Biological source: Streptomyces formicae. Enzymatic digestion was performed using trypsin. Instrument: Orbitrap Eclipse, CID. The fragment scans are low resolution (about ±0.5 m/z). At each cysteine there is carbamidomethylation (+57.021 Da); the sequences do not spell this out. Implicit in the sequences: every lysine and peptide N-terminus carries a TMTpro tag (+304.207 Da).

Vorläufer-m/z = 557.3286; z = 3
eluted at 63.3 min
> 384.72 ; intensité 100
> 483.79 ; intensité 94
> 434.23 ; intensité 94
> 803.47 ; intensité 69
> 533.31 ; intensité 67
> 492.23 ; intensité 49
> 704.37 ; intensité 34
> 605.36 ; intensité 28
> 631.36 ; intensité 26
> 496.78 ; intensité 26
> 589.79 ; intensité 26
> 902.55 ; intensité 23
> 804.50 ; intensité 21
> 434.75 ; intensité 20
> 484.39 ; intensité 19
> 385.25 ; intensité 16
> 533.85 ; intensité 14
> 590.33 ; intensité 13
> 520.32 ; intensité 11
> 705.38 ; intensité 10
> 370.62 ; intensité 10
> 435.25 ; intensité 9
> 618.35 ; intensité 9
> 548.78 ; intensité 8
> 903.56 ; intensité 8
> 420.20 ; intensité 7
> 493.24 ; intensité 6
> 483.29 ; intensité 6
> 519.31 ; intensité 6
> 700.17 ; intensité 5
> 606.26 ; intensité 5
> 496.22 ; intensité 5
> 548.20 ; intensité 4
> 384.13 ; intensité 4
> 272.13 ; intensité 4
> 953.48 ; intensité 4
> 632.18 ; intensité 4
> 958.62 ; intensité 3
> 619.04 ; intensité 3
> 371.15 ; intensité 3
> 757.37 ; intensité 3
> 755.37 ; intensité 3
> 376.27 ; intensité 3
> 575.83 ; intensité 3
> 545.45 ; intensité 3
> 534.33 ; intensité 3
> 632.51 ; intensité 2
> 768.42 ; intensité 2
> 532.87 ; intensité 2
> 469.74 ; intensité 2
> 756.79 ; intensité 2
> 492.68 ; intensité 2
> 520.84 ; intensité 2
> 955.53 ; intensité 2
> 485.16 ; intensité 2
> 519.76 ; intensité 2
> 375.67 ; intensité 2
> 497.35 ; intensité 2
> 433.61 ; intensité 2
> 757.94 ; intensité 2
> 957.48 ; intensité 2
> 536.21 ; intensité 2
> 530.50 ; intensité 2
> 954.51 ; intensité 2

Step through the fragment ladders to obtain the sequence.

Precursor record: m/z 557.3286 | charge 3+ | neutral mass 1668.964 Da.

Reading from the C-terminal end, the y series starts at water plus a proton (19.018):
y2 272.13: +253.11 = a gap that fits P + R (order open)
y3 435.25: +163.12 = Y
y4 492.23: +56.98 = G
y5 605.36: +113.13 = L/I
y6 704.37: +99.01 = V
y7 803.47: +99.10 = V
y8 902.55: +99.08 = V
Beyond the last y ion, up to the whole peptide (MH+): 767.42 = a gap (residues unknown)

b ladder, starting at 1.007 for a proton, read from the N-terminus:
b1 376.27: +375.26 = A with the terminal +304.21
b(n) 631.36: +255.09 = a gap that fits R + V (order open)
b(n) 768.42: +137.06 = H

These singly charged ions give only part of the sequence: A(255.09 Da)HVVVLGY(253.11 Da). L is written for L/I.

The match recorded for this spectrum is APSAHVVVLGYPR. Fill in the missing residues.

- PSA: calculated 255.122, observed 255.09
- PR: calculated 253.154, observed 253.11
Its calculated mass is 1668.964 Da, and the precursor gives 1668.964.

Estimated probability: 99%
Peak assignments: 272.13 (y(2)); 376.27 (b(1)); 384.72 (b(5)(2+)); 434.23 (b(6)(2+)); 435.25 (y(3)); 483.79 (b(7)(2+)); 492.23 (y(4)); 520.32 (y(9)(2+)); 533.31 (b(8)(2+)); 589.79 (b(9)(2+)); 605.36 (y(5)); 606.26 (y(5) iso1); 618.35 (b(10)(2+)); 631.36 (b(4)); 632.18 (b(4) iso1); 704.37 (y(6)); 705.38 (y(6) iso1); 768.42 (b(5)); 803.47 (y(7)); 804.50 (y(7) iso1); 902.55 (y(8)); 903.56 (y(8) iso1)